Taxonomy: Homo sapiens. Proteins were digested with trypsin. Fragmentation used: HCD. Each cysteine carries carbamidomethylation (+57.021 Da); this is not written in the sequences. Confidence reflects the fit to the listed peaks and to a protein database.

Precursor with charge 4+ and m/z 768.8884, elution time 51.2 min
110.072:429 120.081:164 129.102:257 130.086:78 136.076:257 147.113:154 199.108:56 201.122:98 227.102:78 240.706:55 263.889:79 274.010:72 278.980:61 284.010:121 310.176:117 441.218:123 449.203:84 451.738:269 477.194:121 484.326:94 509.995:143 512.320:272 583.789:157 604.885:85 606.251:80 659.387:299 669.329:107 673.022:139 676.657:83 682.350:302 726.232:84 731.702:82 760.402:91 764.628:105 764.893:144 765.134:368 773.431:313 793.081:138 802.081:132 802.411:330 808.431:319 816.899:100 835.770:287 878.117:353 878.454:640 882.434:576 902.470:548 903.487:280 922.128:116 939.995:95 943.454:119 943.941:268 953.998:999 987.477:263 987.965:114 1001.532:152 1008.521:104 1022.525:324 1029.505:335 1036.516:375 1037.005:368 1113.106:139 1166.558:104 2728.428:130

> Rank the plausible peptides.
#1 RELLFNEVVIMRDYQHFNVVEMYK, confident

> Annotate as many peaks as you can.
* 147.113 = y1
* 310.176 = y2
* 441.218 = y3
* 669.329 = y5
* 882.434 = y7
* 1029.505 = y8
* 1166.558 = y9
* 583.789 = y9^2
* 1036.516 = y16^2
* 512.320 = b4
* 659.387 = b5
* 773.431 = b6
* 902.470 = b7
* 451.738 = b7^2
* 1001.532 = b8
* 808.431 = b13^2
* 953.998 = b15^2
* 1022.525 = b16^2
* 802.081 = b19^3
* 878.117 = b21^3
* 129.102 = y1-H2O
* 130.086 = y1-NH3
* 484.326 = a4
* 764.628 = p-NH3^4
* 110.072 = immonium H
* 120.081 = immonium F
* 136.076 = immonium Y
* 802.411 = b19^3 iso1
* 878.454 = b21^3 iso1

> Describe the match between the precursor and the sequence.
Expected m/z 768.8913; deviation -3.8 ppm.

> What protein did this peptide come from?
Serine/threonine-protein kinase PAK 6 (PAK6, Q9NQU5), residues 446 to 469.

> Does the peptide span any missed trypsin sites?
2 altogether: after R1 and R12.

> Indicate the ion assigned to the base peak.
m/z: 953.998 | Ion: b15^2 | Description: the first 15 residues (RELLFNEVVIMRDYQ), charge 2+